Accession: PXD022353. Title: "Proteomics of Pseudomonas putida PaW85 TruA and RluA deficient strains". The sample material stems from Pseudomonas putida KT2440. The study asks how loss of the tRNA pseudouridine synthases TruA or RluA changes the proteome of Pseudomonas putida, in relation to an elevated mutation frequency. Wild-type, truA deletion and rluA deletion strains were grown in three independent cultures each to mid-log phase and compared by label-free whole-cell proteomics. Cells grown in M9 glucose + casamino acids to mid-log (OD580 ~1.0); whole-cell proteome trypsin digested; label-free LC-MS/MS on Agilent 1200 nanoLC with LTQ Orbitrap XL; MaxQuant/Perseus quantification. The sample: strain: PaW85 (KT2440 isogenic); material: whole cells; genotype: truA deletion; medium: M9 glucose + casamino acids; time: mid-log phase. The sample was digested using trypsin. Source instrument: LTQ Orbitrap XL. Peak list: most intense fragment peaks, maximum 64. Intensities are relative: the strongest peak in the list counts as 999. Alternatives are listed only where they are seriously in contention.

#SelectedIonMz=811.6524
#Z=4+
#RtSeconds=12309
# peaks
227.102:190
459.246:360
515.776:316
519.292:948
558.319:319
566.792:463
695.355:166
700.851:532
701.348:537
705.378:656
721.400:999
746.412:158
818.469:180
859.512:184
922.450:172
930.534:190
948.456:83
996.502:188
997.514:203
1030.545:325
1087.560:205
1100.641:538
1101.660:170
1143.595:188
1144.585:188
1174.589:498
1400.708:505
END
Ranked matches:
1. GTVKWFNDEKGYGFITPESGPDLFVHFR - probable
Calculated monoisotopic mass: 3242.5825 Da | Share of listed intensity explained: 52% | Bonds covered: 9 of 27 | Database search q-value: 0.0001 | Measured neutral mass: 3242.580 Da
Fragment matches: y(3) (459.246) | y(4) (558.319) | y(5) (705.378) | y(6) (818.469) | y(8) (1030.545) | y(8)^2 (515.776) | y(9) (1087.560) | y(10) (1174.589) | y(12) (1400.708) | y(12)^2 (700.851) | b(8) (948.456) | b(16)^2 (922.450) | PE internal (227.102) | y(12)^2 isotope (701.348)